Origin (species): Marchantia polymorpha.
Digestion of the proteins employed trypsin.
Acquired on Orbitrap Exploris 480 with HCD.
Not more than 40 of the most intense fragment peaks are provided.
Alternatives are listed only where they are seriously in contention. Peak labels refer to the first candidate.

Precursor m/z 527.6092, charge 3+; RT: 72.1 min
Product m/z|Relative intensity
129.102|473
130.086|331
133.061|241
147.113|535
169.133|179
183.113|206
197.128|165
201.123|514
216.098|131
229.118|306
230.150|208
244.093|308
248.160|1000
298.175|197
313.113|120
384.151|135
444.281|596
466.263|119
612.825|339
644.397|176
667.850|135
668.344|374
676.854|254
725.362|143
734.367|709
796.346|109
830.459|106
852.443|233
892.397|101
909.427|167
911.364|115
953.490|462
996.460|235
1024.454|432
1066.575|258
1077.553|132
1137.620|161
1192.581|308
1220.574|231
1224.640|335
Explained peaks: [(248.160, "y2"), (734.367, "y14^2"), (444.281, "y4"), (147.113, "y1"), (201.123, "a2"), (129.102, "y1-H2O"), (953.490, "y9"), (1024.454, "b10"), (668.344, "y13-NH3^2"), (612.825, "y12^2"), (1224.640, "y12"), (130.086, "y1-NH3"), (244.093, "int(DQ)"), (229.118, "b2"), (1066.575, "y10"), (676.854, "y13^2"), (996.460, "a10"), (852.443, "y8"), (230.150, "y2-H2O"), (298.175, "int(SLP)"), (169.133, "int(PV-CO)"), (644.397, "y6"), (197.128, "int(PV)"), (1137.620, "y11"), (725.362, "y14-H2O^2"), (667.850, "y13-H2O^2"), (216.098, "int(QS)")]
Call: IDQSALTGESLPVTK + a sodium ion in place of a proton (+21.982 Da) (site open)
Assignment confidence: 90%
Neutral mass: 1579.806 Da